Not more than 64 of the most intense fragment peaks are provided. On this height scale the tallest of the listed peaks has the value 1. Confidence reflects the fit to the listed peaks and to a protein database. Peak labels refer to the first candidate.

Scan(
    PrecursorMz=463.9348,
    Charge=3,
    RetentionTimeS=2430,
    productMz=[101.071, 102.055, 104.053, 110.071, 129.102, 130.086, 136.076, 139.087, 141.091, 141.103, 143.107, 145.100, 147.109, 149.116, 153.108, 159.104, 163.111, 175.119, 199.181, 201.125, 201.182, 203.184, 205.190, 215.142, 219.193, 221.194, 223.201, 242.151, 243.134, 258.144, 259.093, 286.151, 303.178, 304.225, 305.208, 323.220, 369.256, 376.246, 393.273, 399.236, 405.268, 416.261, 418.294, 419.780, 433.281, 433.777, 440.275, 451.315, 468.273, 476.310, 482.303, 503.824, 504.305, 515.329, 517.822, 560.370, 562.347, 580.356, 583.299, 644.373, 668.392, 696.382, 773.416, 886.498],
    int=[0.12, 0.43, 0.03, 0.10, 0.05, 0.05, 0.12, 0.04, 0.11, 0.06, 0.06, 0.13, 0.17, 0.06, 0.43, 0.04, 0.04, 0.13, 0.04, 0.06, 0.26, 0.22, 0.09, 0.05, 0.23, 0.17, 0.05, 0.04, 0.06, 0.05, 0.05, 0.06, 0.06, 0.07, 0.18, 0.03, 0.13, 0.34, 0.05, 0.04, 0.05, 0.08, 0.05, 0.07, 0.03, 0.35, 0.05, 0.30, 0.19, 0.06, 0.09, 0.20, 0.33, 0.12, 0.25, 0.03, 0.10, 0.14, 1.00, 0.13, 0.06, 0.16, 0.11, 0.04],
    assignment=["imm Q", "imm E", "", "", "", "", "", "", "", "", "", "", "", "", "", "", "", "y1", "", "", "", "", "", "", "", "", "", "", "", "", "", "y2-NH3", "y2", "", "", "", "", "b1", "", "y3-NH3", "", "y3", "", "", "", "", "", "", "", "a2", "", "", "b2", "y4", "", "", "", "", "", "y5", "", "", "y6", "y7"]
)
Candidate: (itraq8)-AQIEEVLQR (confidence 99%)
Mods: an iTRAQ 8-plex tag on the N-terminus; Calculated monoisotopic mass: 1388.7930 Da; Precursor error: -7.5 ppm; Bond coverage: 8 of 8; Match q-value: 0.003

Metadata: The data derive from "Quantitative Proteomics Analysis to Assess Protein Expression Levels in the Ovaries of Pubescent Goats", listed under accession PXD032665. This one is from Capra hircus. Protein digestion was performed with trypsin. Run on Q Exactive HF.